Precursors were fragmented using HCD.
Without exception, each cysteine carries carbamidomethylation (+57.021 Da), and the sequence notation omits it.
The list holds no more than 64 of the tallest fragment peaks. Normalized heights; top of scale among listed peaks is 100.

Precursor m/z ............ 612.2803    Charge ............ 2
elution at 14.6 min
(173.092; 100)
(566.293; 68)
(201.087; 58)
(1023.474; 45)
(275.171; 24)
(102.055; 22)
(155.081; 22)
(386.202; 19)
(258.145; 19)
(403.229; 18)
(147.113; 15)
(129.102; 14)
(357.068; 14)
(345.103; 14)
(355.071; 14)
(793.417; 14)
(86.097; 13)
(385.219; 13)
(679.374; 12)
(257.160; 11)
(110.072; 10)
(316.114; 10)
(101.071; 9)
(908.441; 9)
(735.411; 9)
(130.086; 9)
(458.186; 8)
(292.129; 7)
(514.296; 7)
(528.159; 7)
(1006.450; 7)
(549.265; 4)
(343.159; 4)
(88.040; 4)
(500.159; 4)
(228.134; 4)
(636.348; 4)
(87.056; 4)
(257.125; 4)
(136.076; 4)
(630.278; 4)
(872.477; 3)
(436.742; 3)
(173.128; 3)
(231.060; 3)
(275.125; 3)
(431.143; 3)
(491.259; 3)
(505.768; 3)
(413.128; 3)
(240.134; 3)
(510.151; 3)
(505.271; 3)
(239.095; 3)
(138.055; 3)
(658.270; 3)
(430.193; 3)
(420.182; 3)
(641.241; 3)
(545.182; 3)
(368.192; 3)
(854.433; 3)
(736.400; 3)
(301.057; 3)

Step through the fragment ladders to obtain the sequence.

The precursor appears at m/z 612.2803 with charge 2+; its neutral mass is 1222.546 Da.

y ions read from the C-terminal end; the starting point is water plus a proton (19.018):
y1 147.113: +128.095 = K
y2 275.171: +128.058 = Q
y3 403.229: +128.058 = Q
y4 566.293: +163.064 = Y
y5 679.374: +113.081 = L/I
y6 793.417: +114.043 = N
y7 908.441: +115.024 = D
y8 1023.474: +115.033 = D
Intact peptide (MH+) less the final y ion: 200.08 = a mass that would fit A + E

b ladder from the N-terminus, baseline proton = 1.007:
b2 201.087: +200.080 = a mass that would fit A + E
b3 316.114: +115.027 = D
b4 431.143: +115.029 = D
b5 545.182: +114.039 = N
b6 658.270: +113.088 = L/I

The steps fix [200.080]DDNLYQQK, where a mass stands for residues that they leave open. L stands for leucine or isoleucine, which have the same mass.

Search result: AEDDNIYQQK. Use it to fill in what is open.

- AE: calculated 200.080, observed 200.080
Peptide mass: 1222.547 Da (calculated).

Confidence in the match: 0.99
Fragment ions: 86.097 -> immonium L/I | 87.056 -> immonium N | 88.040 -> immonium D | 101.071 -> immonium Q | 102.055 -> immonium E | 129.102 -> y1-H2O | 130.086 -> y1-NH3 | 136.076 -> immonium Y | 147.113 -> y1 | 173.092 -> a2 | 201.087 -> b2 | 228.134 -> internal-NI | 231.060 -> internal-DD | 257.125 -> internal-QQ | 257.160 -> y2-H2O | 258.145 -> y2-NH3 | 275.171 -> y2 | 292.129 -> internal-YQ | 316.114 -> b3 | 343.159 -> internal-DNI | 345.103 -> internal-DDN | 385.219 -> y3-H2O | 386.202 -> y3-NH3 | 403.229 -> y3 | 413.128 -> b4-H2O | 431.143 -> b4 | 458.186 -> internal-DDNI | 528.159 -> b5-NH3 | 545.182 -> b5 | 549.265 -> y4-NH3 | 566.293 -> y4 | 641.241 -> b6-NH3 | 658.270 -> b6 | 679.374 -> y5 | 793.417 -> y6 | 908.441 -> y7 | 1006.450 -> y8-NH3 | 1023.474 -> y8